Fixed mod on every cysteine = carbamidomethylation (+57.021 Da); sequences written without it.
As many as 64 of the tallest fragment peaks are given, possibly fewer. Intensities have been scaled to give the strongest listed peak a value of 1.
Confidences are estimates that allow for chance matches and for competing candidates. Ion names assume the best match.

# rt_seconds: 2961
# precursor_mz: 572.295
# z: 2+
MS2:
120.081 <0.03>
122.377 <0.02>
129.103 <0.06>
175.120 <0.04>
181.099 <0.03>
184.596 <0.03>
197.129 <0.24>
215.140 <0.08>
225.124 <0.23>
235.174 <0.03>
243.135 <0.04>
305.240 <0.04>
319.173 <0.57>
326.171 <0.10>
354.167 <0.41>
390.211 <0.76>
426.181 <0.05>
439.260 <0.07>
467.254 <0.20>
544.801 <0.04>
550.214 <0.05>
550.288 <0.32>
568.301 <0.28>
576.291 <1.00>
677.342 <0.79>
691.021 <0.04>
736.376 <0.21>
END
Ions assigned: 175.12 (y1); 319.17 (y3); 390.21 (y4); 576.29 (y5); 677.34 (y6); 225.12 (b2); 354.17 (b3); 467.25 (b4); 568.30 (b5); 550.29 (b5-H2O); 736.38 (b6-H2O); 197.13 (a2); 326.17 (a3); 439.26 (a4); 215.14 (internal LT); 243.14 (internal LE)
Possible sequences: {"[Gln->pyro-Glu]-QLELTWAGSR": "99%"}
Elemental formula: C51H78N14O16
Theoretical neutral mass: 1142.5720 Da
Share of listed intensity explained: 93%
Backbone bonds with an ion: 7 of 9
From protein: Ephrin type-A receptor 1 (EPHA1, P21709)
Species: Homo sapiens
Measured neutral mass: 1142.575 Da
Residues the ladder does not order: Q1-L2, G8-S9

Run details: Taxonomy: Homo sapiens. The sample was digested using trypsin. The peptide ions were fragmented by HCD.